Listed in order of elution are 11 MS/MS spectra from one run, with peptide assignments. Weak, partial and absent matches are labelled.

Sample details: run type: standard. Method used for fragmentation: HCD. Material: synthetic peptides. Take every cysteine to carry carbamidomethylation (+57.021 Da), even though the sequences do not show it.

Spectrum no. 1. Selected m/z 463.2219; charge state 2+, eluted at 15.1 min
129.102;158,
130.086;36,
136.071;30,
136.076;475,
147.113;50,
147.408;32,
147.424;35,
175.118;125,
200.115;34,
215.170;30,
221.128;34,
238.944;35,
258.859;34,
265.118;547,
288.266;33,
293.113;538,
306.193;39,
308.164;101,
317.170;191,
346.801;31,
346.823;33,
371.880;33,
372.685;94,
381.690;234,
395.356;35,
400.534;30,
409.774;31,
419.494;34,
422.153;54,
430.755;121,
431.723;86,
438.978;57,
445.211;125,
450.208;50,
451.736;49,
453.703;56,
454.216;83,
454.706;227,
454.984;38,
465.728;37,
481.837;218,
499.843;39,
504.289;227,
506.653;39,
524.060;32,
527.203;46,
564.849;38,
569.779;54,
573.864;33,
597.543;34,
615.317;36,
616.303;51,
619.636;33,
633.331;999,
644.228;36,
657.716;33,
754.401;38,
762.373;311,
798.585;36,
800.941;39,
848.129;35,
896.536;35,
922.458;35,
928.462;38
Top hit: YEENSKR 80%
Assignments: 175.12 y1 | 504.29 y4 | 633.33 y5 | 317.17 y5(2+) | 762.37 y6 | 381.69 y6(2+) | 293.11 b2 | 422.15 b3 | 615.32 y5-H2O | 616.30 y5-NH3 | 308.16 y5-H2O(2+) | 372.69 y6-H2O(2+) | 265.12 a2 | 454.22 parent-H2O(2+) | 454.71 parent-NH3(2+) | 136.08 Imm-Y

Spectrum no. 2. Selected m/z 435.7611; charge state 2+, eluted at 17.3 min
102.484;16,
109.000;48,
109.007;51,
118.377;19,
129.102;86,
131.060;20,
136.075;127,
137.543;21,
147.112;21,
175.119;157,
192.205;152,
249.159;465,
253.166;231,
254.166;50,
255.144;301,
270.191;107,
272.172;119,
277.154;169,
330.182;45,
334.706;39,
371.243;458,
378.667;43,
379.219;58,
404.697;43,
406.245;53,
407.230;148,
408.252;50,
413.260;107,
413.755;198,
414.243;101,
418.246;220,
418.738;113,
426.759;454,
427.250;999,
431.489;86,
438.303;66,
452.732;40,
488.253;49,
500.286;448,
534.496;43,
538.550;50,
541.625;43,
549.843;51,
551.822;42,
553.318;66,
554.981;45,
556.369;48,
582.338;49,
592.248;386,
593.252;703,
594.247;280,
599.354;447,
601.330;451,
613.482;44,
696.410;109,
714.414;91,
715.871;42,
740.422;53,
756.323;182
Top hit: LRTEVPR 98%
Assignments: 175.12 y1 | 272.17 y2 | 601.33 y5 | 379.22 y6(2+) | 270.19 b2 | 371.24 b3 | 500.29 b4 | 599.35 b5 | 696.41 b6 | 255.14 y2-NH3 | 253.17 b2-NH3 | 426.76 parent-H2O(2+) | 427.25 parent-NH3(2+)

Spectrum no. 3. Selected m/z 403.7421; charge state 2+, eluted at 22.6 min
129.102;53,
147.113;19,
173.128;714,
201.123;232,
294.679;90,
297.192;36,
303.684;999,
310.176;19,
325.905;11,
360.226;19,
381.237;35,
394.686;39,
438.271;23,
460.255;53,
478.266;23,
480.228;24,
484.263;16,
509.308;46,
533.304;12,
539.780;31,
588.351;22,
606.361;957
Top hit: SLPAKYK 99%
Assignments: 147.11 y1 | 310.18 y2 | 438.27 y3 | 509.31 y4 | 606.36 y5 | 303.68 y5(2+) | 360.23 y6(2+) | 201.12 b2 | 129.10 y1-H2O | 173.13 a2 | 297.19 internal PAK | 460.26 internal PAKY

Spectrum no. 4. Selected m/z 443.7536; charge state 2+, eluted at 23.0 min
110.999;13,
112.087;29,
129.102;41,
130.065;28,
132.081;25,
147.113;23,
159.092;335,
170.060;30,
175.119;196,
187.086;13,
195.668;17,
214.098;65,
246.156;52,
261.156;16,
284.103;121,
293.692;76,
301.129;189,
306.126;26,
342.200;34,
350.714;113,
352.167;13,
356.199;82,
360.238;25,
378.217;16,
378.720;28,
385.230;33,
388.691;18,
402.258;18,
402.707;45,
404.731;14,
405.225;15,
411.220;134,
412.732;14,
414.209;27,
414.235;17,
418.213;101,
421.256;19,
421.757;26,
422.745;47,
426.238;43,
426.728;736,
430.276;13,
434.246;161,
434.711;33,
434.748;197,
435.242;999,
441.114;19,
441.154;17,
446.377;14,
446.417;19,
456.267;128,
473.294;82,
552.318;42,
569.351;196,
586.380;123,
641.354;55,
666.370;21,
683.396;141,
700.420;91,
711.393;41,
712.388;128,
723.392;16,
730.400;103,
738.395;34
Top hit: WNLARAR 99%
Assignments: 175.12 y1 | 246.16 y2 | 402.26 y3 | 473.29 y4 | 586.38 y5 | 293.69 y5(2+) | 700.42 y6 | 350.71 y6(2+) | 301.13 b2 | 414.21 b3 | 641.35 b5 | 712.39 b6 | 385.23 y3-NH3 | 456.27 y4-NH3 | 569.35 y5-NH3 | 683.40 y6-NH3 | 342.20 y6-NH3(2+) | 284.10 b2-NH3 | 434.75 parent-H2O(2+) | 435.24 parent-NH3(2+) | 112.09 Imm-R-NH3 | 159.09 Imm-W

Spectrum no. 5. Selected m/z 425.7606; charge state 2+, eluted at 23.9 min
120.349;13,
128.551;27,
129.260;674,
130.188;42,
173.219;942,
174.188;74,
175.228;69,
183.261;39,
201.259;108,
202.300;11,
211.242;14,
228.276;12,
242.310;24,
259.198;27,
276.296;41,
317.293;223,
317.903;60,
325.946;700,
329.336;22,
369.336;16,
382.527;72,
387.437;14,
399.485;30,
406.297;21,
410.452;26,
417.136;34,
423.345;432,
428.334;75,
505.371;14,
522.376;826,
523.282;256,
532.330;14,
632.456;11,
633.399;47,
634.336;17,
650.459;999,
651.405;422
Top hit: SIKVFTR 60%
Assignments: no assignments

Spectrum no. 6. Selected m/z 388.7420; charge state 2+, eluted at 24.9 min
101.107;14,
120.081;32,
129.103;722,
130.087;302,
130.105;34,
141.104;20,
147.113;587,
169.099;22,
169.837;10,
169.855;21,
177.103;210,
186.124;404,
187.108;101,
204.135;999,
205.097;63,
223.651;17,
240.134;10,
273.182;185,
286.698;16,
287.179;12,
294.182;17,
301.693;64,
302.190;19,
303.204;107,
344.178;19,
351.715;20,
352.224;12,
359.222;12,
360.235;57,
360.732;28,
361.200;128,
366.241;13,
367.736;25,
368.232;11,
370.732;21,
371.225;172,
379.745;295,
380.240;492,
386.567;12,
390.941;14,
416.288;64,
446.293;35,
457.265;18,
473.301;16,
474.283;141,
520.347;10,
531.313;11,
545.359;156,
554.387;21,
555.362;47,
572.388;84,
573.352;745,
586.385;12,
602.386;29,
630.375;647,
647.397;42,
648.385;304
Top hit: GFRLVGK 99%
Assignments: 147.11 y1 | 204.14 y2 | 303.20 y3 | 416.29 y4 | 572.39 y5 | 286.70 y5(2+) | 360.24 y6(2+) | 205.10 b2 | 361.20 b3 | 474.28 b4 | 573.35 b5 | 287.18 b5(2+) | 630.38 b6 | 129.10 y1-H2O | 130.09 y1-NH3 | 186.12 y2-H2O | 187.11 y2-NH3 | 555.36 y5-NH3 | 351.72 y6-NH3(2+) | 177.10 a2 | 545.36 a5 | 101.11 Imm-K | 120.08 Imm-F | 130.11 y1-H2O iso1

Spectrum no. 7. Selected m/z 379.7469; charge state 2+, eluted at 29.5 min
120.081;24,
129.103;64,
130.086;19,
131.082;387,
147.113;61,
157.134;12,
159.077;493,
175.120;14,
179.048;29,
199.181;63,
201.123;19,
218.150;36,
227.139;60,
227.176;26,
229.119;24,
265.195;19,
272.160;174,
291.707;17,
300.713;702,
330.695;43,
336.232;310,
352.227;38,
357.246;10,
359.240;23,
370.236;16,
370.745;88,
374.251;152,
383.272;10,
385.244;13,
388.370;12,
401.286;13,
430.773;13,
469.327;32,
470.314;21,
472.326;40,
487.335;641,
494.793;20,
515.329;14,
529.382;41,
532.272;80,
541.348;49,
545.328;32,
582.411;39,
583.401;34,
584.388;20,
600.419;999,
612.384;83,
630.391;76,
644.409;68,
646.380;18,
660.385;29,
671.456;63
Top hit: SALLRAK 99%
Assignments: 147.11 y1 | 218.15 y2 | 374.25 y3 | 487.34 y4 | 600.42 y5 | 300.71 y5(2+) | 671.46 y6 | 336.23 y6(2+) | 159.08 b2 | 272.16 b3 | 385.24 b4 | 541.35 b5 | 612.38 b6 | 129.10 y1-H2O | 130.09 y1-NH3 | 201.12 y2-NH3 | 469.33 y4-H2O | 131.08 a2 | 584.39 a6 | 370.75 parent-H2O(2+) | 199.18 internal LL-CO | 227.18 internal LL

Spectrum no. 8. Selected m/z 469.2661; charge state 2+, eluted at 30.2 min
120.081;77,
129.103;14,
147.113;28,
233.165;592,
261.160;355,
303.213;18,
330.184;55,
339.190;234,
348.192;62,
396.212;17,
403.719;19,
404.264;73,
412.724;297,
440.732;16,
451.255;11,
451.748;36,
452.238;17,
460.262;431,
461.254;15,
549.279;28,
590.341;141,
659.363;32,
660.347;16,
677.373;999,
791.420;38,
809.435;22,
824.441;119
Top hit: LFSWTRK 99%
Assignments: 147.11 y1 | 303.21 y2 | 404.26 y3 | 590.34 y4 | 677.37 y5 | 339.19 y5(2+) | 824.44 y6 | 412.72 y6(2+) | 261.16 b2 | 348.19 b3 | 791.42 b6 | 396.21 b6(2+) | 129.10 y1-H2O | 659.36 y5-H2O | 660.35 y5-NH3 | 403.72 y6-H2O(2+) | 330.18 b3-H2O | 233.17 a2 | 460.26 parent-H2O(2+) | 120.08 Imm-F

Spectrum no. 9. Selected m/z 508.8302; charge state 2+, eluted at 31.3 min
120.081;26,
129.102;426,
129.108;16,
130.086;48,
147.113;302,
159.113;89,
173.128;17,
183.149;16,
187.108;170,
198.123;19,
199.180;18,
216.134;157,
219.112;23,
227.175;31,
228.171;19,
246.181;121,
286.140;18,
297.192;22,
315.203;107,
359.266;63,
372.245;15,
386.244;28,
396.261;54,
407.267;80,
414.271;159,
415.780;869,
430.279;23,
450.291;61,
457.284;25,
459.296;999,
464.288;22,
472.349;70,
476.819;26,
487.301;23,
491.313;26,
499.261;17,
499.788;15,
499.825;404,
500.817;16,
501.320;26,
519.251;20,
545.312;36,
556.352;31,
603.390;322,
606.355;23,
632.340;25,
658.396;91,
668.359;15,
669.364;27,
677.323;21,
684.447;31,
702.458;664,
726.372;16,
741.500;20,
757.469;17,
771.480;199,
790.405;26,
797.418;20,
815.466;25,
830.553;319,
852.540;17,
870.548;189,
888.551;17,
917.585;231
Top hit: VSKVMILVK 99%
Assignments: 147.11 y1 | 246.18 y2 | 359.27 y3 | 472.35 y4 | 603.39 y5 | 702.46 y6 | 830.55 y7 | 415.78 y7(2+) | 917.59 y8 | 459.30 y8(2+) | 187.11 b2 | 315.20 b3 | 414.27 b4 | 545.31 b5 | 658.40 b6 | 771.48 b7 | 386.24 b7(2+) | 870.55 b8 | 129.10 y1-H2O | 130.09 y1-NH3 | 228.17 y2-H2O | 407.27 y7-NH3(2+) | 450.29 y8-H2O(2+) | 297.19 b3-H2O | 396.26 b4-H2O | 852.54 b8-H2O | 159.11 a2 | 499.83 parent-H2O(2+) | 198.12 internal SK-H2O | 199.18 internal IL-CO | 216.13 internal SK | 227.18 internal IL | 457.28 internal VMIL

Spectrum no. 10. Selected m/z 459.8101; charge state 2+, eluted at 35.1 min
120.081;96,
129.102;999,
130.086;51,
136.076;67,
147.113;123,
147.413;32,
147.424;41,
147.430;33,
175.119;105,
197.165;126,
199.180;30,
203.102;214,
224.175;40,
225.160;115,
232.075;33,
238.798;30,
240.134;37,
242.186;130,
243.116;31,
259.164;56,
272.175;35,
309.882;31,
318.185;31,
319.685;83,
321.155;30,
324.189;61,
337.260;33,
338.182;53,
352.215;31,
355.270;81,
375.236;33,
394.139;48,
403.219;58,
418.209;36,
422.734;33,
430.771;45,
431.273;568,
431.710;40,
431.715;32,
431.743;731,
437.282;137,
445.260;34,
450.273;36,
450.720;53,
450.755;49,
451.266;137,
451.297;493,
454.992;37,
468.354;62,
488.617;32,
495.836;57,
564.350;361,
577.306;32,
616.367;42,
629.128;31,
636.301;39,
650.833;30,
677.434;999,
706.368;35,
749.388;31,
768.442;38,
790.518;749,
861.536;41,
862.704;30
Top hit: KLLLIYR 99%
Assignments: 175.12 y1 | 338.18 y2 | 451.27 y3 | 564.35 y4 | 677.43 y5 | 790.52 y6 | 242.19 b2 | 355.27 b3 | 468.35 b4 | 321.16 y2-NH3 | 224.18 b2-H2O | 225.16 b2-NH3 | 337.26 b3-H2O | 451.30 parent-NH3(2+) | 136.08 Imm-Y

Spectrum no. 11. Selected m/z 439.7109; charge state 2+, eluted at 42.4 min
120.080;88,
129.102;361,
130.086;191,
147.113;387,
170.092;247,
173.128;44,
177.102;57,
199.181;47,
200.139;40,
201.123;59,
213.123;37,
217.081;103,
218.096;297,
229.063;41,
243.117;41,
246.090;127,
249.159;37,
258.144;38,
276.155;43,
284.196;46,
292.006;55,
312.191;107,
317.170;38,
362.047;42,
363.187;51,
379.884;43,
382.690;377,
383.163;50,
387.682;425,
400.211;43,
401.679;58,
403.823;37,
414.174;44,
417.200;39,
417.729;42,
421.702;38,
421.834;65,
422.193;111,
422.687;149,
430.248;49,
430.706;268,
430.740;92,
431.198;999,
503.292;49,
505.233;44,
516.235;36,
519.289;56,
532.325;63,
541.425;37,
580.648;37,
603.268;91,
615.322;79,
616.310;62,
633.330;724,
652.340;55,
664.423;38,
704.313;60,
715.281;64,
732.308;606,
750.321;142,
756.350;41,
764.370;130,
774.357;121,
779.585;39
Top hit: NMNRSEK 99%
Assignments: 147.11 y1 | 276.16 y2 | 363.19 y3 | 519.29 y4 | 633.33 y5 | 317.17 y5(2+) | 764.37 y6 | 382.69 y6(2+) | 246.09 b2 | 516.24 b4 | 603.27 b5 | 732.31 b6 | 129.10 y1-H2O | 130.09 y1-NH3 | 258.14 y2-H2O | 615.32 y5-H2O | 616.31 y5-NH3 | 229.06 b2-NH3 | 715.28 b6-NH3 | 218.10 a2 | 704.31 a6 | 430.71 parent-H2O(2+) | 431.20 parent-NH3(2+) | 217.08 internal SE